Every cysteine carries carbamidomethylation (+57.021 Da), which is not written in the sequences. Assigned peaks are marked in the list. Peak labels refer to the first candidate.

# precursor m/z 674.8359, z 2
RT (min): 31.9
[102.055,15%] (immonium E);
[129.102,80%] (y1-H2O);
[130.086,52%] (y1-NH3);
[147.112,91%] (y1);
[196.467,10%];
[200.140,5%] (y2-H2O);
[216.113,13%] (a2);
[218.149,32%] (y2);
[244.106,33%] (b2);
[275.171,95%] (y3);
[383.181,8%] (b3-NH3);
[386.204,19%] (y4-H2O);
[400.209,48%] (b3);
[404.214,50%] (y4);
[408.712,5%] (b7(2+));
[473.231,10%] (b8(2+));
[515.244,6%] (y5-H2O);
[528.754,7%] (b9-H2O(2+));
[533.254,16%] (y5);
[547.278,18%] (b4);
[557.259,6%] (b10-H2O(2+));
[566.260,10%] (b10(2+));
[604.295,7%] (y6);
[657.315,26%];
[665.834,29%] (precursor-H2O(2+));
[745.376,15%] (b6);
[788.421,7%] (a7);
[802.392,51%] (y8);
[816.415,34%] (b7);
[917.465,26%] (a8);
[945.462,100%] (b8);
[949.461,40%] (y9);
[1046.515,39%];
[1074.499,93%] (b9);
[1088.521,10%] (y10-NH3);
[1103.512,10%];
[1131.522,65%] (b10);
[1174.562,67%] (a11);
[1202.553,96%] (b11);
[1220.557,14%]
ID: GWRFPTAEEGAK
Reliability: 99%
Other possibilities: none close
Chemical formula: C61H89N17O18; Calculated mass: 1347.6571 Da; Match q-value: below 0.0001; Observed mass: 1347.657 Da; Order not shown by the fragments: G1-W2, P5-T6

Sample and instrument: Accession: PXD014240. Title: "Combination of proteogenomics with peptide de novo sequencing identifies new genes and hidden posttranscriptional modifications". The material is from Sordaria macrospora. Recorded for this sample: strain: R19027 (wild type); genotype: wild type; genome: PRJNA391581; material: mycelium; time: 7 days; medium: BMM liquid medium; method: trypsin digestion, pH 8. Proteolysis: trypsin.